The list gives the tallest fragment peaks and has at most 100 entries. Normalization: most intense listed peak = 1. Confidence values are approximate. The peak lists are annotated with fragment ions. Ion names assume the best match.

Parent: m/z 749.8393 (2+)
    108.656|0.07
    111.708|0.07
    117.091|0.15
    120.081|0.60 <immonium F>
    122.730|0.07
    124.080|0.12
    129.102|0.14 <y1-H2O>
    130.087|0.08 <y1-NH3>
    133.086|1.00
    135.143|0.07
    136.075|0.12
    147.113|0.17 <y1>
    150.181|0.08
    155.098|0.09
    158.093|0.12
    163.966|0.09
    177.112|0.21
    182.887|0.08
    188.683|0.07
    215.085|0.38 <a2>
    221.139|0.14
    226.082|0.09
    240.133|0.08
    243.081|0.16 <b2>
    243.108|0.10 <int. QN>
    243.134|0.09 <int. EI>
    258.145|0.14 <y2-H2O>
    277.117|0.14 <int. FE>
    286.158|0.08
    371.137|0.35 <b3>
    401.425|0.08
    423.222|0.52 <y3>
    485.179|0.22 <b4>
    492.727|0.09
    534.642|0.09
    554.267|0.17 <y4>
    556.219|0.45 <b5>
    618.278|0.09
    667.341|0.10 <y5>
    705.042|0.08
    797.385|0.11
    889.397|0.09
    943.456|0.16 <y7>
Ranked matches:
- C[Pyro-carbamidomethyl]VQNAFEIMFEK 0.75
Observed mass: 1497.664 Da

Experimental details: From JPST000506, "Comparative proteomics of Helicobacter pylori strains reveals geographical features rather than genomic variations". Sample details: organism: Helicobacter pylori. Proteins were cut into peptides with trypsin.